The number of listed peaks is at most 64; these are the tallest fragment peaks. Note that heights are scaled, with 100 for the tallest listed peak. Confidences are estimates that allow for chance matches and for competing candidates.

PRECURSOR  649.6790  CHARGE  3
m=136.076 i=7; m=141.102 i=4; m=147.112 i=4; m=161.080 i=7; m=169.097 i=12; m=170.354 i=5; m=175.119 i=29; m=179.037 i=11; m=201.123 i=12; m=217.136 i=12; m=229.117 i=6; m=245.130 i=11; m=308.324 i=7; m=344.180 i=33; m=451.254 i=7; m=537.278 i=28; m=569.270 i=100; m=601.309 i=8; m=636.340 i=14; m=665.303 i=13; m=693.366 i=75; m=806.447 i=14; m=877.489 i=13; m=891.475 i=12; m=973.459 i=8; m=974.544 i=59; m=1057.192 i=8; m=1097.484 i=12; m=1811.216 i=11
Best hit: MLLDAGPQFPAIGVGSFAR (99%)
Mods: none; Molecular formula: C89H139N23O24S; Calculated mass: 1946.0084 Da; Precursor mass error: +3.5 ppm; Share of listed intensity explained: 55%; Protein match: Zinc finger protein ZIC 2 (ZIC2, O95409); Species: Homo sapiens; Residues whose order the peaks leave open: M1-L2, L3-G6, P7-F9, G15-A18
Peak identities:
m=136.076 i=7 = unknown; m=141.102 i=4 = internal-PA-CO; m=147.112 i=4 = unknown; m=161.080 i=7 = unknown; m=169.097 i=12 = internal-PA; m=170.354 i=5 = unknown; m=175.119 i=29 = y1; m=179.037 i=11 = unknown; m=201.123 i=12 = internal-LD-CO; m=217.136 i=12 = a2; m=229.117 i=6 = internal-LD; m=245.130 i=11 = b2; m=308.324 i=7 = unknown; m=344.180 i=33 = unknown; m=451.254 i=7 = unknown; m=537.278 i=28 = y5; m=569.270 i=100 = unknown; m=601.309 i=8 = b6; m=636.340 i=14 = y6; m=665.303 i=13 = unknown; m=693.366 i=75 = y7; m=806.447 i=14 = y8; m=877.489 i=13 = y9; m=891.475 i=12 = unknown; m=973.459 i=8 = unknown; m=974.544 i=59 = y10; m=1057.192 i=8 = unknown; m=1097.484 i=12 = unknown; m=1811.216 i=11 = unknown

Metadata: Sample from Homo sapiens. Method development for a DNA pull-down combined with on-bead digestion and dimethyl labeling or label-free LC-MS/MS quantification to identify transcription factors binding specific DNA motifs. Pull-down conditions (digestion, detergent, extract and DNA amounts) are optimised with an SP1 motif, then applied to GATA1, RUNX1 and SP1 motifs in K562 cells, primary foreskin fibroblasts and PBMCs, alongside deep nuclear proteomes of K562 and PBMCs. Experimental condition: method: label-free. The enzyme used for digestion was trypsin. The data were collected using HCD fragmentation.